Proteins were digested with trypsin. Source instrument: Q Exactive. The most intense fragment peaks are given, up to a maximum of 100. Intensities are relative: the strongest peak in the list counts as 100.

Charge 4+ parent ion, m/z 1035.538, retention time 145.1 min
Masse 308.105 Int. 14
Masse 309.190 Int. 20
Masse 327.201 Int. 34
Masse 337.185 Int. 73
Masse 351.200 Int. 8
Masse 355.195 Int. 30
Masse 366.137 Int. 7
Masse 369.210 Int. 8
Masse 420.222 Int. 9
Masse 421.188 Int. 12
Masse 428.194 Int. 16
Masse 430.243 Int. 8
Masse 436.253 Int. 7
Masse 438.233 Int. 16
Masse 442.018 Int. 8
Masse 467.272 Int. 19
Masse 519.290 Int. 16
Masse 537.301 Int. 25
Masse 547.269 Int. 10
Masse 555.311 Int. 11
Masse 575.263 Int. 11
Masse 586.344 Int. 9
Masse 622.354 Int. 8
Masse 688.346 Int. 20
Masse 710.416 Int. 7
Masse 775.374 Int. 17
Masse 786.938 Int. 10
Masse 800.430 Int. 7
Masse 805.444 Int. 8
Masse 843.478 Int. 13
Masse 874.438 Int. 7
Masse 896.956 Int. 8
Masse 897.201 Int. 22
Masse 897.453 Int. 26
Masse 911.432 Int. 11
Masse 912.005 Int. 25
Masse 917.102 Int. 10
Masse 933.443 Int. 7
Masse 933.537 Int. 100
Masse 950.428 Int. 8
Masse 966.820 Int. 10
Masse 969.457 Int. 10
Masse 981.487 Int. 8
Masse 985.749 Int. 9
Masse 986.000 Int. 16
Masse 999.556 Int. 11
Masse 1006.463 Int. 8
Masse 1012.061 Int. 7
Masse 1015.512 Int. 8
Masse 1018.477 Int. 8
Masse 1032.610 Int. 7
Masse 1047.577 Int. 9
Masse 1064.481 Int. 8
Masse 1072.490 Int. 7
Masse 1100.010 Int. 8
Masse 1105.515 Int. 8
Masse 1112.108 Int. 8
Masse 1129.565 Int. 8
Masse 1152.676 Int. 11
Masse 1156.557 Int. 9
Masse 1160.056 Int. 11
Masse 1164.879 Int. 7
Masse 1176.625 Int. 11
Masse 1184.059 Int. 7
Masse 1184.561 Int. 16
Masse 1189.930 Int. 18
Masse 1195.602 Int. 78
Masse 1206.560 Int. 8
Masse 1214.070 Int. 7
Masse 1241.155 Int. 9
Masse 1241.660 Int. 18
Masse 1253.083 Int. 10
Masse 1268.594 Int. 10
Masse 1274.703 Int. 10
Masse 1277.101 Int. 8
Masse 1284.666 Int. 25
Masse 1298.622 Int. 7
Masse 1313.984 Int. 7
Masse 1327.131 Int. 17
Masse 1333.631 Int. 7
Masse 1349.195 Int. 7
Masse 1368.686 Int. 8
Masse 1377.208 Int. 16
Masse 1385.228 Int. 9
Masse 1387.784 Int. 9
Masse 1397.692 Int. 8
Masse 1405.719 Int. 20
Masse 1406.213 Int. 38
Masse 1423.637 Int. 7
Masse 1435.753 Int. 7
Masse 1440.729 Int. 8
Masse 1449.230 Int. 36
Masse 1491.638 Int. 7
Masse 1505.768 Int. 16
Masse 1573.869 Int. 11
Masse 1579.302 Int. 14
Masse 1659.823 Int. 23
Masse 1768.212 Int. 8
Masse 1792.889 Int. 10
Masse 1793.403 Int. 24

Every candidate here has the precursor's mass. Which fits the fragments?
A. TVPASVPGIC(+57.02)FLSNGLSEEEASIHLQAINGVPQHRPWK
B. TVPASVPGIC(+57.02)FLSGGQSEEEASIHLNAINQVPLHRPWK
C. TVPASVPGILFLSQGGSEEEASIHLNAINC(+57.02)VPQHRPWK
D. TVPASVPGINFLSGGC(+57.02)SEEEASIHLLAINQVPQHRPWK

B, namely TVPASVPGIC(+57.02)FLSGGQSEEEASIHLNAINQVPLHRPWK.

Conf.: near certain, 99%
Annotation:
351.200: b4-H2O
355.195: internal VPAS
369.210: b4
421.188: internal IC(+57.02)F
428.194: internal PGIC(+57.02)
430.243: y3
438.233: b5-H2O
467.272: y7++
537.301: b6-H2O
555.311: b6
575.263: internal PGIC(+57.02)F
586.344: y4
688.346: internal PGIC(+57.02)FL
786.938: y13++
843.478: y14++
912.005: y15++
933.537: y7
1012.061: y17++
1032.610: y8
1047.577: y18++
1112.108: y19++
1129.565: b11
1176.625: y20++
1195.602: y32+++
1241.155: y21++
1241.660: y21++ isotope
1274.703: y10
1284.666: y22++
1368.686: b14-H2O
1377.208: y24++
1387.784: y11
1405.719: y25++
1406.213: y25++ isotope
1440.729: y26-NH3++
1449.230: y26++
1505.768: y27++
1579.302: y28++
1792.889: y32++
1793.403: y32++ isotope